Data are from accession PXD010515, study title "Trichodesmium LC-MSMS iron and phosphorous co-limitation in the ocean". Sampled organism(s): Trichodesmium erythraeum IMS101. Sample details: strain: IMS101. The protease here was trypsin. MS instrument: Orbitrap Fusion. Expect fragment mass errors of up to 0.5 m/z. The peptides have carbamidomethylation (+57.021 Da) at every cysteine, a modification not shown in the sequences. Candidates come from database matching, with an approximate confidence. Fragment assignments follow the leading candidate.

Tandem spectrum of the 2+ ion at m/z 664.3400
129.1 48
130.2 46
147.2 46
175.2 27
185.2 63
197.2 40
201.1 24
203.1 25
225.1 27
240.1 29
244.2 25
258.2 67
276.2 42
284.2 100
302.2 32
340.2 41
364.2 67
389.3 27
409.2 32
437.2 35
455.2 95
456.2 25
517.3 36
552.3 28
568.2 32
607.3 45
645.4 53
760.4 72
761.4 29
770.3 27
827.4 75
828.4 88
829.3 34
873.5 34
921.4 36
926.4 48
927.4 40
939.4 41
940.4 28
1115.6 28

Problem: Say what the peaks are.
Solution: 129.1 = y1-H2O; 147.2 = y1; 197.2 = a2; 225.1 = b2; 276.2 = y2; 340.2 = b3; 389.3 = y3; 437.2 = b4-H2O or y7^2; 455.2 = b4; 456.2 = b4 M+1; 517.3 = y4; 552.3 = y9^2; 568.2 = b5; 645.4 = y5; 760.4 = y6; 761.4 = y6 M+1; 873.5 = y7; 921.4 = b8-H2O; 939.4 = b8; 940.4 = b8 M+1

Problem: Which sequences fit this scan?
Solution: (pyro)-QLDDLDKQIEK - 0.99

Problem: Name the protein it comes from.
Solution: Rho termination factor-like (Tery_0149, Q11A30), residues 7 to 17.

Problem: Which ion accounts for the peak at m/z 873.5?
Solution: mz=873.5; ion=y7; description=the last 7 residues (LDKQIEK), charge 1+